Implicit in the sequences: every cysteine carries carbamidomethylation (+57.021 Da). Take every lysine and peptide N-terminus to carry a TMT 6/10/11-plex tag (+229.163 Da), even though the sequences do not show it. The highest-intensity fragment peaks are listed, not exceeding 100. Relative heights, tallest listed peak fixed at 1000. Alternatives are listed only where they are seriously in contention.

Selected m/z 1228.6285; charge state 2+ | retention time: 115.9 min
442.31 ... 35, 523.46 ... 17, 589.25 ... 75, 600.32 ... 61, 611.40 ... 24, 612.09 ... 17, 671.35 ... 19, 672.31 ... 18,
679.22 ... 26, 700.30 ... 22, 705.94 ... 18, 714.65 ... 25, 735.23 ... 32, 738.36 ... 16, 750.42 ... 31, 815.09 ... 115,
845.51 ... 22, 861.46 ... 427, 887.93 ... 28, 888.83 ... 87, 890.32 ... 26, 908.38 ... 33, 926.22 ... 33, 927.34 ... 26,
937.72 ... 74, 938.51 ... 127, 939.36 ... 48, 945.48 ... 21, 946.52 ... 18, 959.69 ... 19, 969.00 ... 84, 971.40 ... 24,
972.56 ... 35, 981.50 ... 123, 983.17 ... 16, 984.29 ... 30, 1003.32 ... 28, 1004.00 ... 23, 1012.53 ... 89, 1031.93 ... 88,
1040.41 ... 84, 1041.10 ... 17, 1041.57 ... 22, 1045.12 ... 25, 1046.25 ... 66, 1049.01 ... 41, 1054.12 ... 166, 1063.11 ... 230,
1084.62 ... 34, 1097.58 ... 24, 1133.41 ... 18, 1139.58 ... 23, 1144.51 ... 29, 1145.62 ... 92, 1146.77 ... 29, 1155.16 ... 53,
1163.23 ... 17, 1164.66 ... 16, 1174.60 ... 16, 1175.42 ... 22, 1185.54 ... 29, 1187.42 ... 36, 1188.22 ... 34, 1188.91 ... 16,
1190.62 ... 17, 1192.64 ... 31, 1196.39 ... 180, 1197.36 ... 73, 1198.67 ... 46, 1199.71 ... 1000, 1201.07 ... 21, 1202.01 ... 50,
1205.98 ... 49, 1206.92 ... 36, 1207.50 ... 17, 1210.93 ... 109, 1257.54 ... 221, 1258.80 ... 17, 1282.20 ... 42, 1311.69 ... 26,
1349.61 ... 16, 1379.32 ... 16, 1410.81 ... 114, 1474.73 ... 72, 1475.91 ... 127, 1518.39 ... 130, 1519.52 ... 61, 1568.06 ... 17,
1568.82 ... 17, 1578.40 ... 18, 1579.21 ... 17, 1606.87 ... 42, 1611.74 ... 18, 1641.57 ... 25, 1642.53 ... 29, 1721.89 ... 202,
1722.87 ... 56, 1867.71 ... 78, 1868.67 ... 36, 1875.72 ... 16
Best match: LVFPERIDPNPVDSQSTPSE - secure
PTMs: only the fixed ones; Formula: C105[13C]4H171N26[15N]O37; Monoisotopic mass: 2455.2434 Da; Intensity explained: 47%; Backbone bonds with an ion: 11 of 19; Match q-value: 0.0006; Taxon: Mus musculus; Residues whose order the peaks leave open: L1-V2, P4-R6, P9-N10, P11-V12, S14-Q15, P18-E20
Identified fragments: 442.31: b2 | 589.25: b3 | 735.23: y7 | 861.46: b13^2+ | 969.00: b15^2+ | 971.40: b6 | 1012.53: b16^2+ | 1054.12: b17-H2O^2+ | 1063.11: b17^2+ | 1084.62: b7 | 1199.71: b8 | 1257.54: y12 | 1410.81: b10 | 1606.87: b12 | 1721.89: b13 | 1722.87: b13 isotope | 1867.71: y17 | 1868.67: y17 isotope

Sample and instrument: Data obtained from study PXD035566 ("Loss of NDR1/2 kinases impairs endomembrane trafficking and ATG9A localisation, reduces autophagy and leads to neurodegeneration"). The specimen is from Mus musculus. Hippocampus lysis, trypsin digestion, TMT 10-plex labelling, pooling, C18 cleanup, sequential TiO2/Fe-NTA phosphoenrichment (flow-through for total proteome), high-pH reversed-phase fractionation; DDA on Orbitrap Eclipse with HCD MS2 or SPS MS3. Recorded for this sample: strain: C57BL/6J background; material: hippocampus; time: postnatal day 20; extract: total proteome (phospho-enrichment flow-through), high-pH reversed-phase fraction; tmt mix: 5 control and 5 Ndr1/2 double knockout hippocampi; fraction: high-pH fraction 4. Enzyme: trypsin. Spectra from Orbitrap Eclipse, fragmentation method CID. The fragment scans are low resolution (about ±0.5 m/z).